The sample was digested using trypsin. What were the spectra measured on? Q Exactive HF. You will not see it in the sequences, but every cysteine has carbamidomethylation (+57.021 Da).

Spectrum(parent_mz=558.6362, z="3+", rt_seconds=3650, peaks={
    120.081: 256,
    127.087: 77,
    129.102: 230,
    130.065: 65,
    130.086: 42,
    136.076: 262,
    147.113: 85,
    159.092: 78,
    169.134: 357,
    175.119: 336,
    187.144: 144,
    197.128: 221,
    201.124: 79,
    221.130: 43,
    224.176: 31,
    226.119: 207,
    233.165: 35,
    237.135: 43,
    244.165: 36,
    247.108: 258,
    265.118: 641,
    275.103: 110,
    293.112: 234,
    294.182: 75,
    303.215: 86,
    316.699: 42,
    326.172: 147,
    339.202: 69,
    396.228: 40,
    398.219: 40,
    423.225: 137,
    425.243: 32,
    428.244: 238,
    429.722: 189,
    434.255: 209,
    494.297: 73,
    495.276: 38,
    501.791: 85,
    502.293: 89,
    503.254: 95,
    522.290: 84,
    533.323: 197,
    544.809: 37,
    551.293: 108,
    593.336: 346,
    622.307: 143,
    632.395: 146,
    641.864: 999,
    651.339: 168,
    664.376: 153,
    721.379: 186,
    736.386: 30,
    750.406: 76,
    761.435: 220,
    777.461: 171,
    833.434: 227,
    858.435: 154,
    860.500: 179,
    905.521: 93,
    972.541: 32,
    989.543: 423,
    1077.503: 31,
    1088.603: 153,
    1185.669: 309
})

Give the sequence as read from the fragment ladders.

From precursor m/z 558.6362 and charge 3+, the neutral mass comes to 1672.887 Da.

y-ion series, C-terminus onward, starting at 19.018 (water plus a proton):
y1 175.119: +156.101 = R
y2 303.215: +128.096 = K
y3 434.255: +131.040 = M
y4 533.323: +99.068 = V
y5 632.395: +99.072 = V
y6 761.435: +129.040 = E
y7 860.500: +99.065 = V
y8 989.543: +129.043 = E
y9 1088.603: +99.060 = V
y10 1185.669: +97.066 = P
From the final y ion to the full peptide (MH+): 488.23 = a gap that this step does not resolve

These steps get as far as <488.23>PVEVEVVMKR, leaving the gaps open.

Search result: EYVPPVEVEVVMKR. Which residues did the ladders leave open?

488.23: EYVP, 488.227 by calculation
Calculated mass 1672.886 Da; observed 1672.887 Da.

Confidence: 99%
Peak identities: immonium Y = 136.076, VP-28 internal = 169.134, y1 = 175.119, VP internal = 197.128, a2 = 265.118, b2-18 = 275.103, b2 = 293.112, VPP internal = 294.182, y2 = 303.215, y5^2 = 316.699, PVE internal = 326.172, PPVE internal = 423.225, PVEV internal = 425.243, y11^3 = 428.244, y3 = 434.255, y8^2 = 495.276, PPVEV internal = 522.290, y4 = 533.323, y9^2 = 544.809, y10^2 = 593.336, y5 = 632.395, y11^2 = 641.864, PPVEVE internal = 651.339, y6 = 761.435, y7 = 860.500, y8 = 989.543, y9 = 1088.603, y10 = 1185.669